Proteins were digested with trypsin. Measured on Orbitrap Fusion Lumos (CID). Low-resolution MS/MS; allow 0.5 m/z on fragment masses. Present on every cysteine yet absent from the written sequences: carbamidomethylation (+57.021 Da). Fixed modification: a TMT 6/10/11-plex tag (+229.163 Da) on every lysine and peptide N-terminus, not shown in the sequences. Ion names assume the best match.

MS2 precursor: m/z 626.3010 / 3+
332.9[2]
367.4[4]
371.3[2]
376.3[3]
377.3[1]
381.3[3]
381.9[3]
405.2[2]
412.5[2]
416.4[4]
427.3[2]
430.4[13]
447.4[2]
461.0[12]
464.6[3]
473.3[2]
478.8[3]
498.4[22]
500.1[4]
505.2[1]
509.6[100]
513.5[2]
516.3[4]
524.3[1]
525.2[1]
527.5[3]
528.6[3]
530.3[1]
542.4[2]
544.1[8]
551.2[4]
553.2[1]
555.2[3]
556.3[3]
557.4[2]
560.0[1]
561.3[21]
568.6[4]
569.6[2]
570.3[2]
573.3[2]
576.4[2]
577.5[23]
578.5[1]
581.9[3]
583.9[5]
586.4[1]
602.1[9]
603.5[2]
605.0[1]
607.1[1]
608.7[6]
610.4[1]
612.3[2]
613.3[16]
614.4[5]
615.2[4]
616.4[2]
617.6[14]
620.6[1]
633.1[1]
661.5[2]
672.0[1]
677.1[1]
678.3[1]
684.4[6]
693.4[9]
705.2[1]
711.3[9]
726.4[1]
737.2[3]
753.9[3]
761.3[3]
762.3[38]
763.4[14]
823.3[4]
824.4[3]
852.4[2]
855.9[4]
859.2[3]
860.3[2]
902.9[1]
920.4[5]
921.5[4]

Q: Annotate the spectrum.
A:
371.3 → y3 +PVR
556.3 → y6 +GGA
613.3 → y7 +G
823.3 → y9 +PL
920.4 → y10 +P
461.0 → y10^2+
509.6 → y11^2+ +P
693.4 → b4
711.3 → y15-H3PO4^2+
762.3 → b5-H3PO4
430.4 → b6-H3PO4^2+ or b5^2+
614.4 → y7 M+1
763.4 → b5-H3PO4 M+1
824.4 → y9 M+1

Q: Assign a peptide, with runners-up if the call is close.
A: {"QS(+79.97)PAS(+79.97)PPPLGGGAPVR": "99%"}